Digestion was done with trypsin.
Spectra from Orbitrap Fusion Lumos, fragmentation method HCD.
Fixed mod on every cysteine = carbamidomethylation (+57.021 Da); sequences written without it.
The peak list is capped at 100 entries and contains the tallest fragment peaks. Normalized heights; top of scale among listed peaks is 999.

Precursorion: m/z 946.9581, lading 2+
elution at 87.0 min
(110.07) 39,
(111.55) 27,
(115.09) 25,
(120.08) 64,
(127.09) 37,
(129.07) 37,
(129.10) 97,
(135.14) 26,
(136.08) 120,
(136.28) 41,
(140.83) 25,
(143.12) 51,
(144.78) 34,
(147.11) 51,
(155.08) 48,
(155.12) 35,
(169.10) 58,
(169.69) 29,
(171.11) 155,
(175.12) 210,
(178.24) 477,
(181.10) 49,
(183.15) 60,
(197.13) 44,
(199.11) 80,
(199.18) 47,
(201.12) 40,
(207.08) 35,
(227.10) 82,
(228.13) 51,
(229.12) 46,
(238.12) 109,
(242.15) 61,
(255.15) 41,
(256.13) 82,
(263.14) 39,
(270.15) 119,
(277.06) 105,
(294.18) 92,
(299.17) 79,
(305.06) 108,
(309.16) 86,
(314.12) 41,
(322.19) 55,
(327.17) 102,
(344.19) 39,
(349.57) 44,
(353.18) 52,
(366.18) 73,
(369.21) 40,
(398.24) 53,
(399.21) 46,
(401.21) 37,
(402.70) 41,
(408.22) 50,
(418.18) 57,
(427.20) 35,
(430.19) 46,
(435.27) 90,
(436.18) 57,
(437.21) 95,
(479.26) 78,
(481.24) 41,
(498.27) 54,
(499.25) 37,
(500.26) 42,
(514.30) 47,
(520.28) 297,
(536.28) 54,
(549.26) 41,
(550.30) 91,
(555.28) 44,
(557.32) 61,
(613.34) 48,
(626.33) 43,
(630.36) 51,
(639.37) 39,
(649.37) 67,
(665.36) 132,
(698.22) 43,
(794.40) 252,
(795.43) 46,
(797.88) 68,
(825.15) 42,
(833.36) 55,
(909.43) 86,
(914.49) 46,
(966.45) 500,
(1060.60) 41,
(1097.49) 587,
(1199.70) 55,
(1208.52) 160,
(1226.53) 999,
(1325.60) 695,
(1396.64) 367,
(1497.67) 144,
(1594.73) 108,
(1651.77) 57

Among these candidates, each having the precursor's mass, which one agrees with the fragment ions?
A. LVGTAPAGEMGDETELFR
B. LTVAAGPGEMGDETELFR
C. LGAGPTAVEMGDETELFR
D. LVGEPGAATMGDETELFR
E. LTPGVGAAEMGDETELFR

Choose C, LGAGPTAVEMGDETELFR. Count the b and y ions that match: 10 for A, 10 for B, 18 for C, 9 for D and 11 for E.

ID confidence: secure, 99%
Peak labels:
mz,ion
175.12,y1
322.19,y2
435.27,y3
665.36,y5
794.40,y6
909.43,y7
966.45,y8
1097.49,y9
1226.53,y10
1325.60,y11
1396.64,y12
1497.67,y13
1594.73,y14
797.88,y14^2
1651.77,y15
171.11,b2
242.15,b3
299.17,b4
1208.52,y10-H2O
479.26,b6-H2O
550.30,b7-H2O
649.37,b8-H2O
143.12,a2
127.09,int(GP-CO)
129.07,int(GA)
155.08,int(GP)
181.10,int(PT-H2O)
199.11,int(PT)
201.12,int(VE-CO)
229.12,int(VE)
238.12,int(GPT-H2O)
256.13,int(GPT)
270.15,int(PTA)
327.17,int(AGPT)
369.21,int(PTAV)
120.08,Imm-F